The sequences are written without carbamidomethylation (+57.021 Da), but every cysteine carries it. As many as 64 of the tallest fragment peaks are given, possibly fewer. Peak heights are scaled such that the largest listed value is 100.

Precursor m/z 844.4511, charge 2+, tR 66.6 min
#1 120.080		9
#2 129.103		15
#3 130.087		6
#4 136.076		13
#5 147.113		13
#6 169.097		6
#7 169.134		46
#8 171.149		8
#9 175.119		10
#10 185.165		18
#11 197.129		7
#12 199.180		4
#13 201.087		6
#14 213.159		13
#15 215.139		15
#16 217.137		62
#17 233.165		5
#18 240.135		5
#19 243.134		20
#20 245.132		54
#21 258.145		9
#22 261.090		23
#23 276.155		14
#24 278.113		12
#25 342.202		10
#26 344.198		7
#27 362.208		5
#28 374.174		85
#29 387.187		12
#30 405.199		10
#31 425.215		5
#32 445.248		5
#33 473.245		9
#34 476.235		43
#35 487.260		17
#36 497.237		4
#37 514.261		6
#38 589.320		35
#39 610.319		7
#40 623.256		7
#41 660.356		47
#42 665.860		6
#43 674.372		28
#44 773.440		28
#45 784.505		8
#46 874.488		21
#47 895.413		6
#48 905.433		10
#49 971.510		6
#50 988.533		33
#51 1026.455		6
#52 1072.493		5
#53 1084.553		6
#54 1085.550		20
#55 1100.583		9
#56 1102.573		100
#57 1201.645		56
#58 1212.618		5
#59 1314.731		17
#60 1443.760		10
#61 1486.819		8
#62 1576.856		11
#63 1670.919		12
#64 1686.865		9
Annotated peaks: y1+ (147.113) | y2+ (276.155) | y3+ (405.199) | y4+ (476.235) | y5+ (589.320) | y6+ (660.356) | y7+ (773.440) | y8+ (874.488) | y9+ (988.533) | y10+ (1102.573) | y11+ (1201.645) | y12+ (1314.731) | y13+ (1443.760) | b2+ (245.132) | b3+ (374.174) | b4+ (487.260) | y1-H2O+ (129.103) | y1-NH3+ (130.087) | y2-H2O+ (258.145) | y3-H2O+ (387.187) | y9-NH3+ (971.510) | y10-NH3+ (1085.550) | a2+ (217.137) | internal-LV-CO (185.165) | internal-TL-H2O (197.129) | internal-AE (201.087) | internal-LV (213.159) | internal-TL (215.139) | internal-EL (243.134) | internal-ME (261.090) | internal-ELV (342.202) | internal-MELV (473.245)
Best candidate: LMELVNNTLALAEEK
How sure: 99%
Modified residues: none
Elemental formula: C73H126N18O25S
Monoisotopic mass: 1686.8862 Da
Precursor error: +0.8 ppm
Protein match: V-type ATP synthase subunit I (atpI, A0A0B7GQ65)
Position in protein: 81-95
Measured neutral mass: 1686.888 Da
Residues whose order the peaks leave open: L1-M2

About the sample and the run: Sample details: organism: Treponema phagedenis; material: cell pellet. Proteins were subjected to digestion with trypsin. The mass spectrometer was Q Exactive.